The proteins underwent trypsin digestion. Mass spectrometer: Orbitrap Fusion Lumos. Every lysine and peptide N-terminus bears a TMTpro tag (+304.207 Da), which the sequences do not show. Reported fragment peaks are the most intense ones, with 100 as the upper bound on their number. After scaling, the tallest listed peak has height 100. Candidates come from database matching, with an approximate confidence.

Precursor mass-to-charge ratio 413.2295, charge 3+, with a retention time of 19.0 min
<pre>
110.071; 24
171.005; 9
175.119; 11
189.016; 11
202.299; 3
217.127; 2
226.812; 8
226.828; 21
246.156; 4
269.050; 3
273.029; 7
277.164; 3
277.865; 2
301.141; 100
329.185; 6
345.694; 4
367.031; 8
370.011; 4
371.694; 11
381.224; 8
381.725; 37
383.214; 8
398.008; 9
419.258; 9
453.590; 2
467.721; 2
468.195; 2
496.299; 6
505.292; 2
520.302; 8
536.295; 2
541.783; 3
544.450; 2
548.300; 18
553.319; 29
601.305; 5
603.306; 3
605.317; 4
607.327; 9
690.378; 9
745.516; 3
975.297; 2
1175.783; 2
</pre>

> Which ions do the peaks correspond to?
- 175.119: y1 +R
- 246.156: y2 +A
- 383.214: y3 +H
- 496.299: y4 +L
- 553.319: y5 +G
- 277.164: y5++
- 690.378: y6 +H
- 345.694: y6++
- 419.258: b1 +N
- 548.300: b2 +E
- 371.694: b4++ +HG
- 536.295: y5-NH3
- 520.302: a2
- 110.071: H immonium

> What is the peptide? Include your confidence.
NEHGLHAR
Chance of being right: 99%
Other contenders: none

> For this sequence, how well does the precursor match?
The m/z should be 413.2289 in theory, so the error is +1.5 ppm.

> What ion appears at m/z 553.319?
The signal at m/z 553.319 is annotated y5: the last 5 residues (GLHAR), charge 1+.

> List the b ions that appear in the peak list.
b1, b2 and b4.